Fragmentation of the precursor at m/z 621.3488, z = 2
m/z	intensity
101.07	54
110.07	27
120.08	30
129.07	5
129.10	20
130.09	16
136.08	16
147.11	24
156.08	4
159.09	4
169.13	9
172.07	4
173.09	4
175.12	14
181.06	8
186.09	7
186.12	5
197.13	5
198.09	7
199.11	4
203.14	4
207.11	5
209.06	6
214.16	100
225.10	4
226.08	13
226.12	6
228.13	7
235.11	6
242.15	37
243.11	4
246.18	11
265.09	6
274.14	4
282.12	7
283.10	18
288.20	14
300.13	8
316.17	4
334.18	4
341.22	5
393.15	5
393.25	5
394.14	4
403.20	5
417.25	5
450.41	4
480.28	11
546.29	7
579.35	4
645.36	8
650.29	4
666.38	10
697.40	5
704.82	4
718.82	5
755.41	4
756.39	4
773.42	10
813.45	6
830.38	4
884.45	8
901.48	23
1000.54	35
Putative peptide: [Carbamidomethyl]-ALVQQVEELR
Estimated confidence: moderate, 80%
Other possibilities: another sequence or form [very low, 20%]
Precursor neutral mass: 1240.683 Da
Interpreted peaks: a1 101.07 | b1 129.07 | y1 175.12 | a2 214.16 | internal VQ 228.13 | b2 242.15 | y2 288.20 | b3 341.22 | y3 417.25 | y4 546.29 | y5 645.36 | y6-H2O 755.41 | y6-NH3 756.39 | y6 773.42 | y7-NH3 884.45 | y7 901.48 | y8 1000.54

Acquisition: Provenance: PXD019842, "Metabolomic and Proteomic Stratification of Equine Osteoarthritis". Organism: Equus caballus. Conditions of this sample: material: synovial fluid; extract: ProteoMiner depleted. Enzymatic digestion was performed using trypsin. What were the spectra measured on? Q Exactive.